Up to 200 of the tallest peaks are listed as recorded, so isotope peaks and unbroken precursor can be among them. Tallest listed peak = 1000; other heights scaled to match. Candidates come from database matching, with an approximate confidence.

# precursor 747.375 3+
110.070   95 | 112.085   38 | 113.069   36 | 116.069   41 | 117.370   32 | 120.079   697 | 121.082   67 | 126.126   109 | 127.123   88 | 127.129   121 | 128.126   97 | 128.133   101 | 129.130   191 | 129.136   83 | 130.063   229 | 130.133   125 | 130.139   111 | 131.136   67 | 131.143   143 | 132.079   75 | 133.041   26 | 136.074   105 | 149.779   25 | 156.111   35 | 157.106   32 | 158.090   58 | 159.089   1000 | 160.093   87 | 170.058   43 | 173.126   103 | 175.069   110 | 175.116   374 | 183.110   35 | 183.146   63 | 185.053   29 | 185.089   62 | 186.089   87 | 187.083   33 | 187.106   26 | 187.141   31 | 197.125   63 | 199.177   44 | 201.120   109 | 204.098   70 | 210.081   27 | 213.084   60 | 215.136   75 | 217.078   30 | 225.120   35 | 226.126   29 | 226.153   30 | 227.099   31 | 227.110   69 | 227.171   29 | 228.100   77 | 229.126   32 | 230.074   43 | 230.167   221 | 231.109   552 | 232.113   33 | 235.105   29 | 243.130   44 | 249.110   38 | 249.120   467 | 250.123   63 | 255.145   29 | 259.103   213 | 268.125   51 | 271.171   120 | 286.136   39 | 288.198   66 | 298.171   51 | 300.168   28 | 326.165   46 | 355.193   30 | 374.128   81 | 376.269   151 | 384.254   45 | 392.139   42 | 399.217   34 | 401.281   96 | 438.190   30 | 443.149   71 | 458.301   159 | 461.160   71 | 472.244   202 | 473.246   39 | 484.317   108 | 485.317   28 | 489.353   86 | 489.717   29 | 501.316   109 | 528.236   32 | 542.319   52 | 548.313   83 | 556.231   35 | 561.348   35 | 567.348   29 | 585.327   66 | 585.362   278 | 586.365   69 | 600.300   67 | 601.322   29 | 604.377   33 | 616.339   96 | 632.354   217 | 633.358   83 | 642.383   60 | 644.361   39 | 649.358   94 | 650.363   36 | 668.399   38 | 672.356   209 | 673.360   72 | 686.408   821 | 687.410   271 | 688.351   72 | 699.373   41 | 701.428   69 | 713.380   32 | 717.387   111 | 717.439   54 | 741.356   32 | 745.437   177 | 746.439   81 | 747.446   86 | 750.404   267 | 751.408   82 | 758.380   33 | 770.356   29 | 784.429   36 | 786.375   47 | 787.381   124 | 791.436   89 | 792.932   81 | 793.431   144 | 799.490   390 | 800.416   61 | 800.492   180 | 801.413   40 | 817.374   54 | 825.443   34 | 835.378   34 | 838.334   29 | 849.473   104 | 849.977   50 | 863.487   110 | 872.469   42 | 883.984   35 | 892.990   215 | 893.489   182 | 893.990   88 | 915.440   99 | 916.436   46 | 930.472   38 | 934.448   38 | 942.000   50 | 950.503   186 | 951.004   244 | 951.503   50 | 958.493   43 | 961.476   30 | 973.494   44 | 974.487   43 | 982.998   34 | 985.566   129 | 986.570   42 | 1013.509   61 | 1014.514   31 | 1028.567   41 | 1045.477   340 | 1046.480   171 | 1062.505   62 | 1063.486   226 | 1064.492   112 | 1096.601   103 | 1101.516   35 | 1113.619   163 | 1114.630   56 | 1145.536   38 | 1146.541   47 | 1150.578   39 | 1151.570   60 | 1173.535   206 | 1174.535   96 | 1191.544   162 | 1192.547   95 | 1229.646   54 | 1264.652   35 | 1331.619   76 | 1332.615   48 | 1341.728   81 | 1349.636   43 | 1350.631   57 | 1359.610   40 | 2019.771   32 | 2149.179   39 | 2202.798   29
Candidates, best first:
1) EFDSISRLDQWLTTM[+15.9949]LLR 99%
Molecular formula: C99H158N26O31S | Calculated monoisotopic mass: 2239.1307 Da | Matched intensity: 52% | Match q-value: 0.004 | Organism: Mus musculus
Assigned peaks: y1 = 175.12, y2 = 288.20, y3 = 401.28, y4 = 548.31, y5 = 649.36, y6 = 750.40, y7 = 863.49, b3 = 392.14, b7 = 835.38, b9 = 1063.49, b10 = 1191.54, y1-H2O = 157.11, y1-NH3 = 158.09, y2-NH3 = 271.17, y3-NH3 = 384.25, y4-CH4SO = 484.32, y5-CH4SO = 585.36, y6-CH4SO = 686.41, y7-CH4SO = 799.49, y8-CH4SO = 985.57, y9-CH4SO = 1113.62, y11-CH4SO = 1341.73, y14-H2O++ = 872.47, y16-H2O++ = 973.49, b2-H2O = 259.10, b3-H2O = 374.13, b4-H2O = 461.16, b7-H2O = 817.37, b9-H2O = 1045.48, b10-H2O = 1173.54, b11-H2O = 1359.61, a2 = 249.12, internal SRLD = 472.24, Imm-R-NH3 = 112.09, Imm-F = 120.08, Imm-W = 159.09, tag reporter = 126.13, tag reporter = 127.12, tag reporter = 127.13, tag reporter = 128.13, tag reporter = 128.13, tag reporter = 129.13, tag reporter = 129.14, tag reporter = 130.13, tag reporter = 130.14, tag reporter = 131.14, tag reporter = 131.14, Imm-F iso1 = 121.08, Imm-W iso1 = 160.09, a2 iso1 = 250.12, internal SRLD iso1 = 473.25, y4-CH4SO iso1 = 485.32, y5-CH4SO iso1 = 586.37, y5 iso1 = 650.36, y6-CH4SO iso1 = 687.41, y6 iso1 = 751.41, y7-CH4SO iso1 = 800.49, y8-CH4SO iso1 = 986.57, b9-H2O iso1 = 1046.48, b9 iso1 = 1064.49, y9-CH4SO iso1 = 1114.63, b10-H2O iso1 = 1174.54, b10 iso1 = 1192.55

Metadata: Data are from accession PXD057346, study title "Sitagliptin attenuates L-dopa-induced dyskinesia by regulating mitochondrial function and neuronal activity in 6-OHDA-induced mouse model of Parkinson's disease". In terms of species, the sample is from Mus musculus. Proteins were cut into peptides with trypsin. For these measurements the instrument was Orbitrap Exploris 240 and fragmentation was done by HCD.